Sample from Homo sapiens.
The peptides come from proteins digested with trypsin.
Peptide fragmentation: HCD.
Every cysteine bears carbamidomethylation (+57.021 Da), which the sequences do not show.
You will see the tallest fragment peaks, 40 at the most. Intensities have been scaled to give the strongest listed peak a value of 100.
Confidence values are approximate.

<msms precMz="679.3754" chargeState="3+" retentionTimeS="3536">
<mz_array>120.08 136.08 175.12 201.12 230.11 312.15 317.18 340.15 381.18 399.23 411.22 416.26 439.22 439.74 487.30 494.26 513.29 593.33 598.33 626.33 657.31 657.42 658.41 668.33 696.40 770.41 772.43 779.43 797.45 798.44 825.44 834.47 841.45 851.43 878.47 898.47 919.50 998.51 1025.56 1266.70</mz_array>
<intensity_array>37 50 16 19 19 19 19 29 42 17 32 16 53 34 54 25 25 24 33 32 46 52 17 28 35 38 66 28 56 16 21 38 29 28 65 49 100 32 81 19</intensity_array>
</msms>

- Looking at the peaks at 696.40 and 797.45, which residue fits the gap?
  Peak-to-peak difference 101.05; matches threonine (T), residue mass 101.05.

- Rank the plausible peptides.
  SIRLPETIDLGALYLSM(ox)K
Certainty: high

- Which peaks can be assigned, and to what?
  {"136.08": "imm. Y", "201.12": "b2", "317.18": "y3-CH4SO", "381.18": "y3", "399.23": "b7++", "494.26": "y4", "513.29": "b9++", "593.33": "y5-CH4SO", "598.33": "b11++", "696.40": "b6", "770.41": "y6", "797.45": "b7", "834.47": "y8-CH4SO", "841.45": "y7", "898.47": "y8", "1025.56": "b9", "1266.70": "b12"}

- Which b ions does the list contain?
  b2, b6, b7, b9, b11 and b12.

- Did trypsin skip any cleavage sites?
  After R3; 1 in total.

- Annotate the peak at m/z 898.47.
  The peak at m/z 898.47 is the ion y8, which here means the last 8 residues (GALYLSMK), charge 1+.

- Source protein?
  Pleckstrin (PLEK, P08567), residues 117 to 134.